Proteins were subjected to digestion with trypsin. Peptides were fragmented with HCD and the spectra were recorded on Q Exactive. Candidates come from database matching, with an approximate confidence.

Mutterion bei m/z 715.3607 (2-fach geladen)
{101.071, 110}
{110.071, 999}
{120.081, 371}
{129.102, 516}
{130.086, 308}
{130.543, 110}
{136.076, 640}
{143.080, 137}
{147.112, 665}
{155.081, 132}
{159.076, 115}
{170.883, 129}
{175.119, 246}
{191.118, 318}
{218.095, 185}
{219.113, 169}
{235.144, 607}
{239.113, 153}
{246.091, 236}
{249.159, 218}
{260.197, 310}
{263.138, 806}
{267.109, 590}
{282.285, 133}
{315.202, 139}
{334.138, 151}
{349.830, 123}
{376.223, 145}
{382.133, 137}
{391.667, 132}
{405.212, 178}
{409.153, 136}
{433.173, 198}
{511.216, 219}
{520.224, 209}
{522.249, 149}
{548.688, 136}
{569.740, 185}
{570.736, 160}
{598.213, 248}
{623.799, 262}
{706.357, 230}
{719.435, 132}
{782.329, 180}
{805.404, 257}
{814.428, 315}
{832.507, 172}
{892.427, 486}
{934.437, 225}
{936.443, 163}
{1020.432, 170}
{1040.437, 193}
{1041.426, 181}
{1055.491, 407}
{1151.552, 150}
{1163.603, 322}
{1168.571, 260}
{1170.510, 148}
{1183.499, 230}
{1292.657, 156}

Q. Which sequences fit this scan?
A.
* HEDTN(deam)LASSTIIK | very strong, 98%

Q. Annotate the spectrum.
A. 110.071 imm H, 129.102 y1-H2O, 130.086 y1-NH3, 147.112 y1, 239.113 a2, 260.197 y2, 267.109 b2, 382.133 b3, 391.667 b7^2, 520.224 b10-H2O^2, 598.213 b5, 706.357 p-H2O^2, 719.435 y7, 782.329 b7, 832.507 y8, 1040.437 b10-NH3, 1163.603 y11, 1170.510 b11, 1292.657 y12